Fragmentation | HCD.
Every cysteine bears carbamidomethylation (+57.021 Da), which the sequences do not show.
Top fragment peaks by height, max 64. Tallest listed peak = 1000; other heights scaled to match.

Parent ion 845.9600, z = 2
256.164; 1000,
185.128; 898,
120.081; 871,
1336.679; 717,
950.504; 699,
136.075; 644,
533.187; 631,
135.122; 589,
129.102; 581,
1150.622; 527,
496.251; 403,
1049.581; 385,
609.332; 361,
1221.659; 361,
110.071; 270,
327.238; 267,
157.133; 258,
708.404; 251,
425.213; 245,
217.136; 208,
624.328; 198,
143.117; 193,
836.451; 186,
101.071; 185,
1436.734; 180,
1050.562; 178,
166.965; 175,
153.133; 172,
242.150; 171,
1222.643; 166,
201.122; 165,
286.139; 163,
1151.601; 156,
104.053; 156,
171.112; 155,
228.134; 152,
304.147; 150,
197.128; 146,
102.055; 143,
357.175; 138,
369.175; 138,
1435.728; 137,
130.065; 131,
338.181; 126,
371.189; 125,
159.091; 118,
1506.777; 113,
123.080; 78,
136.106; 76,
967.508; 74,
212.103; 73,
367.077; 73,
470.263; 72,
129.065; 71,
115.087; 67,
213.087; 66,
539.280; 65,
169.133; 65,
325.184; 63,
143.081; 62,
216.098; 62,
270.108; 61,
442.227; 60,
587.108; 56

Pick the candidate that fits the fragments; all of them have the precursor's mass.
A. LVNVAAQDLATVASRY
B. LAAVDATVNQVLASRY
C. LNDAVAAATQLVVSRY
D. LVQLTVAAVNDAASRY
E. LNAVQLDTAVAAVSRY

B

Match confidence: 99%
Matched peaks: Imm-Q 101.071, AA-CO internal 115.087, Imm-Y 136.075, AA internal 143.081, AV-CO internal 143.117, a2 157.133, AV internal 171.112, b2 185.128, TV internal 201.122, QV internal 228.134, AAV internal 242.150, b3 256.164, AVD internal 286.139, y2 338.181, AAVD internal 357.175, y3 425.213, b5 470.263, y4 496.251, y5 609.332, b7-H2O 624.328, y6 708.404, y7 836.451, y8 950.504, y9 1049.581, y10 1150.622, y11 1221.659, y12 1336.679, y14 1506.777